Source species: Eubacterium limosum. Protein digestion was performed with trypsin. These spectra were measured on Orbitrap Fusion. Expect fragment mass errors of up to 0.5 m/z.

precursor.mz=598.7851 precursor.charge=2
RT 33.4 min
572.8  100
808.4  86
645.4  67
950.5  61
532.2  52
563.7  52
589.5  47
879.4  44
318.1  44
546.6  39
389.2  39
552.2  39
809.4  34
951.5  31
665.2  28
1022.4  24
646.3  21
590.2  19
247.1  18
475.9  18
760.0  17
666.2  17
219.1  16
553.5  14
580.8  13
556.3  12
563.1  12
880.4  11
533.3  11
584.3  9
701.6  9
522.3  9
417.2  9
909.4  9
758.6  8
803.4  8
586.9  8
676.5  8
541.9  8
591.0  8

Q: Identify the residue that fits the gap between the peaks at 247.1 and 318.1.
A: Gap of 71.0 observed, consistent with residue mass 71.0 for alanine (A).

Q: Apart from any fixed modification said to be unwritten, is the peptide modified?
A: The answer is no.

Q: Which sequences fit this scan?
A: DMAAYLDEIR (confidence 99%)

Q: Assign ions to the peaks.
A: 219.1 (a2); 247.1 (b2); 318.1 (b3); 389.2 (b4); 417.2 (y3); 475.9 (y8++); 532.2 (y4); 533.3 (y4 13C); 552.2 (b5); 589.5 (precursor-H2O++); 645.4 (y5); 646.3 (y5 13C); 665.2 (b6); 808.4 (y6); 809.4 (y6 13C); 879.4 (y7); 880.4 (y7 13C); 909.4 (b8); 950.5 (y8); 951.5 (y8 13C); 1022.4 (b9)